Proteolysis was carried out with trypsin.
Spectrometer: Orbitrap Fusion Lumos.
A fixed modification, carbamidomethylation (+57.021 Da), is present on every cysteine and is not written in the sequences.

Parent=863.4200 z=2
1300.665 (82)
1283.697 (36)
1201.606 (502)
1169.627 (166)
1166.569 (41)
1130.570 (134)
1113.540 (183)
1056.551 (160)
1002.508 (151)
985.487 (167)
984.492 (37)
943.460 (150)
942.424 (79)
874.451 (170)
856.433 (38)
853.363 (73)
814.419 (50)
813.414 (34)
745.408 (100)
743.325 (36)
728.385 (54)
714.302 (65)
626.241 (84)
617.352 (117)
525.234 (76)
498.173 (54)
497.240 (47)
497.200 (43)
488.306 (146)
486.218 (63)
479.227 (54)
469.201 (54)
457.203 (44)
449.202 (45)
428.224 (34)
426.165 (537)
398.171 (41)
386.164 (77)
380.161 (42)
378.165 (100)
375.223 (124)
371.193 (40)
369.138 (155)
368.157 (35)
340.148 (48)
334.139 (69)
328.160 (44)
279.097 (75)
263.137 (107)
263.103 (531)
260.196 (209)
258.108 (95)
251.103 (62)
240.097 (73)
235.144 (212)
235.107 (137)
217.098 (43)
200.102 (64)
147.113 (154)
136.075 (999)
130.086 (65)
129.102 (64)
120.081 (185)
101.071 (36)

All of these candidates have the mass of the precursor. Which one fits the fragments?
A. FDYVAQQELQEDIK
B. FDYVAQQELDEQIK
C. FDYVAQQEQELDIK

Choice C, FDYVAQQEQELDIK. The counts of b and y ions that match are 12 for A, 11 for B and 14 for C.

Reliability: 0.99
Peak labels: 101.071 immonium Q; 120.081 immonium F; 129.102 y1-H2O; 130.086 y1-NH3; 136.075 immonium Y; 147.113 y1; 200.102 AQ internal; 235.107 a2; 235.144 YV-CO internal; 240.097 QE-H2O internal; 251.103 DY-CO internal; 258.108 QE internal; 260.196 y2; 263.103 b2; 263.137 YV internal; 279.097 DY internal; 328.160 AQQ internal; 368.157 QQE-H2O internal; 371.193 QEL internal; 375.223 y3; 378.165 DYV internal; 386.164 QQE internal; 398.171 a3; 426.165 b3; 449.202 DYVA internal; 457.203 AQQE internal; 486.218 QELD internal; 488.306 y4; 497.240 a4; 525.234 b4; 617.352 y5; 728.385 y6-NH3; 745.408 y6; 856.433 y7-H2O; 874.451 y7; 984.492 y8-H2O; 985.487 y8-NH3; 1002.508 y8; 1113.540 y9-NH3; 1130.570 y9; 1201.606 y10; 1300.665 y11